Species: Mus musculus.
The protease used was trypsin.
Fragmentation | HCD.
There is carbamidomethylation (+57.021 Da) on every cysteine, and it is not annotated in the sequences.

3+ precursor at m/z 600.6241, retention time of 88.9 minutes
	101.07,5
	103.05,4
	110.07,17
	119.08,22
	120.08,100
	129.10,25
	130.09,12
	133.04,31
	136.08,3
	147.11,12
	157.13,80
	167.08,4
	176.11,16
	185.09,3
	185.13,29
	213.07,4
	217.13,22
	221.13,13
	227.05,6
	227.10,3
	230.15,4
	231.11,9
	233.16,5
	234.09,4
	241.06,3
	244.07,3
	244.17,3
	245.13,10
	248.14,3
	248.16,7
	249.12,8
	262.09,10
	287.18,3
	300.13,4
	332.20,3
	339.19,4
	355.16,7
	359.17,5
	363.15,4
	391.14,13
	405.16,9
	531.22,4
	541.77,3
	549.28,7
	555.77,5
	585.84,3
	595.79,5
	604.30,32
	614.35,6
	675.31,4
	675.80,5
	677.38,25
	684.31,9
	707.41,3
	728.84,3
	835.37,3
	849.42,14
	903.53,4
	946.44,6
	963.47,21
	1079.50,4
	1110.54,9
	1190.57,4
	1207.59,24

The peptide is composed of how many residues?
Peptide length = 15 residues.

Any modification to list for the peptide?
No modification to report.

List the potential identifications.
1. ALFTCPFNGDCRITK (prob. 0.99)

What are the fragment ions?
147.11 y1 | 248.16 y2 | 677.38 y5 | 339.19 y5^2 | 849.42 y7 | 963.47 y8 | 1110.54 y9 | 555.77 y9^2 | 1207.59 y10 | 604.30 y10^2 | 684.31 y11^2 | 185.13 b2 | 332.20 b3 | 129.10 y1-H2O | 130.09 y1-NH3 | 230.15 y2-H2O | 946.44 y8-NH3 | 1190.57 y10-NH3 | 595.79 y10-NH3^2 | 675.31 y11-H2O^2 | 675.80 y11-NH3^2 | 157.13 a2 | 217.13 internal PF-CO | 221.13 internal FT-CO | 231.11 internal FT-H2O | 234.09 internal TC-CO | 244.07 internal TC-H2O | 245.13 internal PF | 249.12 internal FT | 262.09 internal TC | 359.17 internal PFN | 405.16 internal CPF | 531.22 internal PFNGD | 120.08 imm F | 133.04 imm C(cam)

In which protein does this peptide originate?
Vitamin D3 receptor (Vdr, P48281), residues 56 to 70.

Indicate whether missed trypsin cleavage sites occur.
Uncut after R12; total 1.

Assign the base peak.
mz=120.08; ion=imm F; description=the immonium ion of phenylalanine